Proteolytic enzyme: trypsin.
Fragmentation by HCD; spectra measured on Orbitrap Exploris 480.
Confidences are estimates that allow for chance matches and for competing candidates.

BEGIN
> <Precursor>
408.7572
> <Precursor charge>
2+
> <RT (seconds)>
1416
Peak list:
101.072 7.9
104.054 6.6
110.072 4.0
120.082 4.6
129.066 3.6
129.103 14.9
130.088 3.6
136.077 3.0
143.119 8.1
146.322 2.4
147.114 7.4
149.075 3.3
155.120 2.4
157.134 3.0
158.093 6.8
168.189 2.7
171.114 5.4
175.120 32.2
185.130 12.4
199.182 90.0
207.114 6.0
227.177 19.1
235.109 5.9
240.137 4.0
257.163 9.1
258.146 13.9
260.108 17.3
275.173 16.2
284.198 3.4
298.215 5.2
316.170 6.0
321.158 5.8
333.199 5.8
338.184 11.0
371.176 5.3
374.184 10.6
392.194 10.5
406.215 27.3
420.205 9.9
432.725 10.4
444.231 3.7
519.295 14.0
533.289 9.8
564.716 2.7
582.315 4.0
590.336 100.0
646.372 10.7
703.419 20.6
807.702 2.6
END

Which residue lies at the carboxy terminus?
K (lysine).

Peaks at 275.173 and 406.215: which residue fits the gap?
It works out to 131.042, which fits methionine (M) (residue mass 131.040).

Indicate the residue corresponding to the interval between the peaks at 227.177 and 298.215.
Peak-to-peak difference 71.038; matches alanine (A), residue mass 71.037.

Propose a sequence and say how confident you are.
LIALMQK - 0.99

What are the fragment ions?
101.072  immonium Q
104.054  immonium M
129.103  y1-H2O
130.088  y1-NH3
147.114  y1
157.134  internal IA-CO
185.130  internal IA
199.182  a2
227.177  b2
257.163  y2-H2O
258.146  y2-NH3
260.108  internal MQ
275.173  y2
298.215  b3
316.170  internal ALM
406.215  y3
444.231  internal ALMQ
519.295  y4
590.336  y5
703.419  y6